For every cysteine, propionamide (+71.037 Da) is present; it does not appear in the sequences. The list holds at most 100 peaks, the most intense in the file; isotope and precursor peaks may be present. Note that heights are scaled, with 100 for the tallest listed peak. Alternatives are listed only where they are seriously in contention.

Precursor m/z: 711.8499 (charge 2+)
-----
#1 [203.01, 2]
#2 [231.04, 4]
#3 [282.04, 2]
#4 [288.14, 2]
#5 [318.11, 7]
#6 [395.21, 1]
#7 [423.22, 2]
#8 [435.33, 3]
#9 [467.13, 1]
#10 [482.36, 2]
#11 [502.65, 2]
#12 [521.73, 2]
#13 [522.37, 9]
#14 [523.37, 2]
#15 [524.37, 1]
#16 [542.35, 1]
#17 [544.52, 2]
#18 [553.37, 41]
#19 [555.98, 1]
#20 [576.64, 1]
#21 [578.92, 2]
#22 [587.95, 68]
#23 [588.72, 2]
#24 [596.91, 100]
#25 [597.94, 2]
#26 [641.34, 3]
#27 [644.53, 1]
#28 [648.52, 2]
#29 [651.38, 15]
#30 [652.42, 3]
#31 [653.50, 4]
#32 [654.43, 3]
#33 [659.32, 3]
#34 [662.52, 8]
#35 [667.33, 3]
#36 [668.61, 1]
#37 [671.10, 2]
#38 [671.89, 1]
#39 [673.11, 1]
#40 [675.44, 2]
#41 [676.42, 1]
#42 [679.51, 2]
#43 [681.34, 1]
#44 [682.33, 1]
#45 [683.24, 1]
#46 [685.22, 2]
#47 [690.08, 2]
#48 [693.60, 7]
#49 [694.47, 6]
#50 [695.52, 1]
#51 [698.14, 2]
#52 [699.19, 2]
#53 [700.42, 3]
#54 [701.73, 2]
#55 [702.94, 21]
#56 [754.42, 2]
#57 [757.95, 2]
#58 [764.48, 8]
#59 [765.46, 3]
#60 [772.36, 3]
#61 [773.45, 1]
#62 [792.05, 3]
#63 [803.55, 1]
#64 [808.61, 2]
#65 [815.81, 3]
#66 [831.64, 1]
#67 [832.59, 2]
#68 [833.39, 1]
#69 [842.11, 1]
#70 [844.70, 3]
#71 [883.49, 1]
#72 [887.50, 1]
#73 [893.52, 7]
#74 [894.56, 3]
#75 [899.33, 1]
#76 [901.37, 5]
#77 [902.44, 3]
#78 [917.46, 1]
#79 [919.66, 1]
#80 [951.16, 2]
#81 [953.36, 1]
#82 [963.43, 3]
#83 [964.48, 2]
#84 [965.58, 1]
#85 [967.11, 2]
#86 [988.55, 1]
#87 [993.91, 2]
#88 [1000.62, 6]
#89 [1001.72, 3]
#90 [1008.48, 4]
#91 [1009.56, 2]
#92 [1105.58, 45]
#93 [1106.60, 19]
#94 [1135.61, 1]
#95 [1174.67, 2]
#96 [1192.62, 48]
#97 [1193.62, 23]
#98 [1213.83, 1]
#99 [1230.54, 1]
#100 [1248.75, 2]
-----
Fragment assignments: 231.04 = b(2); 318.11 = b(3); 435.33 = y(3); 522.37 = y(4); 523.37 = y(4) 13C; 553.37 = y(9)++; 587.95 = y(10)-H2O++; 596.91 = y(10)++; 641.34 = b(6)-H2O; 651.38 = y(5); 652.42 = y(5) 13C; 659.32 = b(6); 662.52 = y(11)++; 702.94 = precursor-H2O++; 754.42 = b(7)-H2O; 764.48 = y(6); 765.46 = y(6) 13C; 772.36 = b(7); 773.45 = b(7) 13C; 893.52 = y(7); 894.56 = y(7) 13C; 901.37 = b(8); 902.44 = b(8) 13C; 1008.48 = y(8); 1009.56 = y(8) 13C; 1105.58 = y(9); 1106.60 = y(9) 13C; 1192.62 = y(10); 1193.62 = y(10) 13C; 1248.75 = b(11)
ID: VMSPDELESFLR 0.99
Modifications: none
Molecular formula: C62H99N15O21S
Calculated mass: 1421.6861 Da
Intensity explained: 77%
Precursor neutral mass: 1421.685 Da
Residues the ladder does not order: F10-L11

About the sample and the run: Experimental condition: run type: fraction series; organism: Methanosaeta and Candidatus Velamenicoccus archaeovorus (enrichment culture); material: cells; medium: methanogenic medium with limonene as carbon source; extract: 10 000 S pellet (10kS cells); fraction: gel slice 02. Cleaved with trypsin. Instrument and fragmentation method: LTQ Orbitrap Velos, CID. Fragment m/z values are accurate only to about 0.5.